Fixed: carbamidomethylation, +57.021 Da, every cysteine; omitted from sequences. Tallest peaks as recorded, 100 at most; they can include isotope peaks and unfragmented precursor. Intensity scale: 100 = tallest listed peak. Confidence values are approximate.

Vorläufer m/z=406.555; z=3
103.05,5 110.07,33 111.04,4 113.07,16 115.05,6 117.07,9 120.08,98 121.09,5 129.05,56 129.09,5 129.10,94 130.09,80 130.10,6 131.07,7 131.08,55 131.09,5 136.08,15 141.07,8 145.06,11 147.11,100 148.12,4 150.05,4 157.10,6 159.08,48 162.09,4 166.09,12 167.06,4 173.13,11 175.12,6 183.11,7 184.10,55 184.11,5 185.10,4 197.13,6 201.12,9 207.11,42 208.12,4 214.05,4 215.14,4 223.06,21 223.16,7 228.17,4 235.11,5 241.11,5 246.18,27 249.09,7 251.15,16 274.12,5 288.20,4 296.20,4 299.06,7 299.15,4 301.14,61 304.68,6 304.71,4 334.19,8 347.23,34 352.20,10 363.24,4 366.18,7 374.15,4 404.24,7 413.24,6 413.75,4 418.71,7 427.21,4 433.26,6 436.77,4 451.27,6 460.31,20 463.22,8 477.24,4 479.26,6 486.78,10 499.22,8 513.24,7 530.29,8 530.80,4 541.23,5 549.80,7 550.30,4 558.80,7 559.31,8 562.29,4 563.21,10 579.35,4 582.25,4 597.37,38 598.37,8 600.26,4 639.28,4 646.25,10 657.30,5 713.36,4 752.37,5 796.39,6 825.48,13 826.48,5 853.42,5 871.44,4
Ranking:
- TGSFK(succ)HLTVK - 0.99
Mods: succinylation on K5
Molecular formula: C55H88N14O17
Theoretical neutral mass: 1216.6452 Da
Backbone bonds with an ion: 9 of 9
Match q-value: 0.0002
Observed mass: 1216.643 Da
Residues whose order the peaks leave open: none
Annotated peaks:
110.07	H immonium
117.07	int. GS-CO
120.08	F immonium
121.09	F immonium isotope
129.10	y1-H2O
130.09	y1-NH3
130.10	y1-H2O isotope
131.08	a2
141.07	b2-H2O
145.06	int. GS
147.11	y1
148.12	y1 isotope
159.08	b2
173.13	int. TV-CO
183.11	int. TV-H2O
197.13	int. LT-H2O
201.12	int. TV
207.11	int. SF-CO
208.12	int. SF-CO isotope
215.14	int. LT
223.16	int. HL-CO
228.17	y2-H2O
235.11	int. SF
246.18	y2
251.15	int. HL
334.19	int. HLT-H2O
347.23	y3
352.20	int. HLT
366.18	int. K(succ)H
404.24	y6-H2O 2+
413.24	y6 2+
427.21	b7-H2O 2+
451.27	int. HLTV
460.31	y4
463.22	int. SFK(succ)
479.26	int. K(succ)HL
486.78	y7 2+
513.24	int. FK(succ)H
530.29	y8 2+
530.80	y8 2+ isotope
549.80	y9-H2O 2+
550.30	y9-H2O 2+ isotope
558.80	y9 2+
559.31	y9 2+ isotope
579.35	y5-H2O
597.37	y5
598.37	y5 isotope
825.48	y6
826.48	y6 isotope
853.42	b7-H2O

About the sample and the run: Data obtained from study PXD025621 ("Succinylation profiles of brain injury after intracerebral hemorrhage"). Species sampled: Mus musculus. Brain tissue lysed in urea buffer with nicotinamide and trichostatin A, trypsin-digested, succinyllysine peptides enriched with antibody beads, C18 ZipTip desalting; EASY-nLC 1200 reverse-phase gradient, Q Exactive HF(-X) data-dependent HCD, label-free quantification. Sample details: strain: C57BL/6; material: brain tissue; treatment: sham (saline injection); time: 3 days after surgery; extract: succinyllysine-enriched peptides. Protease: trypsin. Spectra were acquired by HCD fragmentation; the instrument was Q Exactive HF.